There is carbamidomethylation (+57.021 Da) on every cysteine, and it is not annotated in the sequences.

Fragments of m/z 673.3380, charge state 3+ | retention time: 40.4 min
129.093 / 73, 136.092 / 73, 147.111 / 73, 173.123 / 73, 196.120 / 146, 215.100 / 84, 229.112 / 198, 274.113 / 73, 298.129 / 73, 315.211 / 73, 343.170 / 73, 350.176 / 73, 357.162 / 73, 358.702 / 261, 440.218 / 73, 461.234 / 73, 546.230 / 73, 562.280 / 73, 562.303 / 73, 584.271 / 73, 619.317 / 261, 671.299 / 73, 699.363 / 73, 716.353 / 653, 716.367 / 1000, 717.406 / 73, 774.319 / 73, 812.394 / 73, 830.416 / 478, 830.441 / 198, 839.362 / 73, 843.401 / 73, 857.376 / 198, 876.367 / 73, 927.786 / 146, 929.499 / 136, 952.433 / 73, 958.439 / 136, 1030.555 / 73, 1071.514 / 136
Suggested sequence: LDSGQSWTITVNPGTTNAR
Estimated confidence: firm, 99%
PTMs: none
Precursor error: +2.8 ppm
Matched intensity: 57%
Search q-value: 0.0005
Neutral mass: 2016.992 Da
Residues whose order the peaks leave open: L1-D2, S3-W7, T8-I9, T16-R19
Labelled peaks:
229.112  b2
298.129  b3-H2O
343.170  y3-NH3
350.176  y7-NH3++
358.702  y7++
461.234  y4
562.303  y5
619.317  y6
699.363  y7-NH3
716.367  y7
774.319  b7
812.394  y8-H2O
830.416  y8
843.401  y16-NH3++
857.376  b8-H2O
929.499  y9
1030.555  y10
1071.514  b10-H2O

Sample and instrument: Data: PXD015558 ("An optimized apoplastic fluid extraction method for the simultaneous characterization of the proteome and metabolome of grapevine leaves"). In terms of species, the sample is from Vitis vinifera. Conditions of this sample: material: leaf apoplastic fluid; extract: apoplastic proteins, methanol/ammonium acetate precipitated, in-gel trypsin digest. The proteins were cleaved with trypsin. These spectra were measured on TripleTOF 6600.